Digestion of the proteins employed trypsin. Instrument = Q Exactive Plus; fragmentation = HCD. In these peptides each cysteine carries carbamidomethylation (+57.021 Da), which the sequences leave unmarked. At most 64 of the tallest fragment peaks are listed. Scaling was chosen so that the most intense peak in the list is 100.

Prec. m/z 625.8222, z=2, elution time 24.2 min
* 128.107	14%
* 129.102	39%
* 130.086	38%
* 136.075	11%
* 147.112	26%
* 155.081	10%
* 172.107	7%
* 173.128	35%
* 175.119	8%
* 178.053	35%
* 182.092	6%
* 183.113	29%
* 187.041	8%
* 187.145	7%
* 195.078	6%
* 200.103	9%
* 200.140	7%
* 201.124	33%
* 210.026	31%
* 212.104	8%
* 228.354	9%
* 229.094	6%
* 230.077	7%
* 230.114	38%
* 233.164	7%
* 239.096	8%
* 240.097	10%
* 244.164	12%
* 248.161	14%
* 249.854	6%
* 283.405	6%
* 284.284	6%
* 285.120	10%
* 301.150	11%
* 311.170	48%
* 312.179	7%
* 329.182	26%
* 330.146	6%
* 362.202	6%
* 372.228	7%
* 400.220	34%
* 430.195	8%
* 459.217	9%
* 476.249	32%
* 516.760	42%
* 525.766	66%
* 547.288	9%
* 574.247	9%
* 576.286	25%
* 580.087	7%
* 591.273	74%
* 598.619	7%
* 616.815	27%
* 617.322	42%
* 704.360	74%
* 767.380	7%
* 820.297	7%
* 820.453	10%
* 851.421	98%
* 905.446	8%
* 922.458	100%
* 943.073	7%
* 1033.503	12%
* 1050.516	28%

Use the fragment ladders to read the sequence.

For the precursor at m/z 625.8222 in charge state 2+, the neutral mass is 1249.630 Da.

y series (read from the C-terminus; start 19.018, water plus a proton):
y1 147.112: +128.094 = K
y2 248.161: +101.049 = T
y3 362.202: +114.041 = N
y4 476.249: +114.047 = N
y5 591.273: +115.024 = D
y6 704.360: +113.087 = L/I
y7 851.421: +147.061 = F
y8 922.458: +71.037 = A
y9 1050.516: +128.058 = Q
What is left from the last y ion to MH+: 200.12 = a gap that may be L/I + S, or T + V (this step gives no order)

Starting from a proton (1.007), the b series reads from the N-terminus:
b2 201.124: +200.117 = a gap that may be L/I + S, or T + V (this step gives no order)
b3 329.182: +128.058 = Q
b4 400.220: +71.038 = A
b5 547.288: +147.068 = F

Putting the steps together: <gap 200.117>QAFLDNNTK. This is not a full sequence. Mass does not tell L from I, so L stands for either.

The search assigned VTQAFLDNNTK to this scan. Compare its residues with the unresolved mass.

The gap of 200.117 is VT, calculated 200.116.
Its calculated mass is 1249.630 Da, and the precursor gives 1249.630.

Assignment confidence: very high, 99%
Fragment ions:
922.458: y8
851.421: y7
591.273: y5
704.360: y6
525.766: y9++
311.170: b3-H2O
516.760: y9-H2O++
129.102: y1-H2O
230.114: internal-TQ
130.086: y1-NH3
173.128: a2
400.220: b4
201.124: b2
476.249: y4
183.113: b2-H2O
1050.516: y9
616.815: p-H2O++
147.112: y1
329.182: b3
576.286: y10++
248.161: y2
1033.503: y9-NH3
301.150: internal-TQA
200.103: internal-QA
459.217: y4-NH3
574.247: y5-NH3
547.288: b5
212.104: internal-TQ-H2O
905.446: y8-NH3
230.077: internal-DN
172.107: internal-QA-CO
229.094: internal-NN
362.202: y3